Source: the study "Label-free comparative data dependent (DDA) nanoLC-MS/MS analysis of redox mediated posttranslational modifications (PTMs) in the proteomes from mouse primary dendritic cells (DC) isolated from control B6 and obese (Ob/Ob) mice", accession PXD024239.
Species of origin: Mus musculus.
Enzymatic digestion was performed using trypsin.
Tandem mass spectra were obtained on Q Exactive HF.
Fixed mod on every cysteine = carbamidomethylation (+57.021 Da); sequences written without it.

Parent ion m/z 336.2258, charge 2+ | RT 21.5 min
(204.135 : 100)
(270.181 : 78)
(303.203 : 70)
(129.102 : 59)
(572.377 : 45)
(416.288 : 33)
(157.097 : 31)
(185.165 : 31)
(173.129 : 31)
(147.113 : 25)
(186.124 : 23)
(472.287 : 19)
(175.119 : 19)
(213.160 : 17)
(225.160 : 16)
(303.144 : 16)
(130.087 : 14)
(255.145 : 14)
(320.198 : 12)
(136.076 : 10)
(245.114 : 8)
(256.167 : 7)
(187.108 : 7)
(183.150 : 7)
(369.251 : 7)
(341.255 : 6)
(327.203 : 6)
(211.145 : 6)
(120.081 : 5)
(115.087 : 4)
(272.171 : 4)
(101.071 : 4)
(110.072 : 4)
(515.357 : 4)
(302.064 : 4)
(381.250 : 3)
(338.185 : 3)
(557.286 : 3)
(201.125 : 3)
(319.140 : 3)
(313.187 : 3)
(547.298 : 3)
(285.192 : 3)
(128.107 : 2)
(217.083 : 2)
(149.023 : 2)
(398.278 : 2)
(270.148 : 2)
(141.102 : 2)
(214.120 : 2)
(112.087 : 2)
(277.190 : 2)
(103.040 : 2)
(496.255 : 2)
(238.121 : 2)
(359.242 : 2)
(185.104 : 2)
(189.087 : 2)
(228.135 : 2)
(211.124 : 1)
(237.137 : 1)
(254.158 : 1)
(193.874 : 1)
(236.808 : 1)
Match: VGVLVGK
Probability: 0.99
Explained intensity: 70%
Bond coverage: 6 of 6
Observed mass: 670.437 Da
Stretches of unproven order: none
Peak annotations: 204.135 (y2) | 270.181 (int GVL) | 303.203 (y3) | 129.102 (a2) | 572.377 (y6) | 416.288 (y4) | 157.097 (b2) | 185.165 (int VL-CO) | 147.113 (y1) | 186.124 (y2-H2O) | 213.160 (int VL) | 130.087 (y1-NH3) | 256.167 (b3) | 187.108 (y2-NH3) | 369.251 (b4) | 341.255 (a4) | 515.357 (y5) | 285.192 (y3-H2O) | 398.278 (y4-H2O)